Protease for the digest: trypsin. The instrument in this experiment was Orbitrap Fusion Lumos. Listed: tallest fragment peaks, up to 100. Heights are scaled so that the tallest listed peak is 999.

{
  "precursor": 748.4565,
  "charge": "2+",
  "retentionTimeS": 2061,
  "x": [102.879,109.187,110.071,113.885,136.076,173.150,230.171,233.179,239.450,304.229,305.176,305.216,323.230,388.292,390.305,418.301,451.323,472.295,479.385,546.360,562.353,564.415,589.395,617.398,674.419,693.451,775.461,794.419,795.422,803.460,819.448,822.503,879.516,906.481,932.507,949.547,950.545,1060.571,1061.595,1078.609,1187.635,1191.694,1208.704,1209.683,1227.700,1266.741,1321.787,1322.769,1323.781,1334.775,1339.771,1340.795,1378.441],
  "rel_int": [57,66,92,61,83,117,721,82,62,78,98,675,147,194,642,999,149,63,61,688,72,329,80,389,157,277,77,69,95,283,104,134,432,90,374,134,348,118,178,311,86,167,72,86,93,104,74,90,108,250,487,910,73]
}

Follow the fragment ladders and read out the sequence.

Precursor (2+) at m/z 748.4565: neutral mass 1494.898 Da.

Take water plus a proton (19.018) as the start and read the y series from the C-terminus:
y? 693.451: +674.433 = unidentified residues
y? 879.516: +186.065 = possibly W, or A + D, or E + G
y? 950.545: +71.029 = A
y? 1078.609: +128.064 = Q
The whole peptide (MH+) lies 417.30 above the last y ion, matching L/I with the terminal +304.21

Stepping through the b ions from the N-terminus, beginning from a proton (1.007):
b1 418.301: +417.294 = L/I with the terminal +304.21
b2 546.360: +128.059 = Q
b3 617.398: +71.038 = A
b4 674.419: +57.021 = G
b5 803.460: +129.041 = E
b6 932.507: +129.047 = E
Step from the final b ion to the whole peptide (MH+ - H2O): 545.39 = possibly K(+304.21) + L/I

So far the sequence reads [+304.2071]-LQAGEE{545.39}, with masses in place of the unread parts. Mass does not tell L from I, so L stands for either.

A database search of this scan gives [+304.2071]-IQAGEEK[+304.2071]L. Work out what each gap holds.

K[+304.2071]L accounts for the 545.39 gap (calc. 545.386).
Its calculated mass is 1494.890 Da, and the precursor gives 1494.898.

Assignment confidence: 99%
Peak identities:
cleaved tag	305.22
a1	390.31
b1	418.30
b2	546.36
int EK[+304.2071]	562.35
b3	617.40
b4	674.42
y3	693.45
b5	803.46
y5	879.52
b6	932.51
y6	950.55
y7-NH3	1061.60
y7	1078.61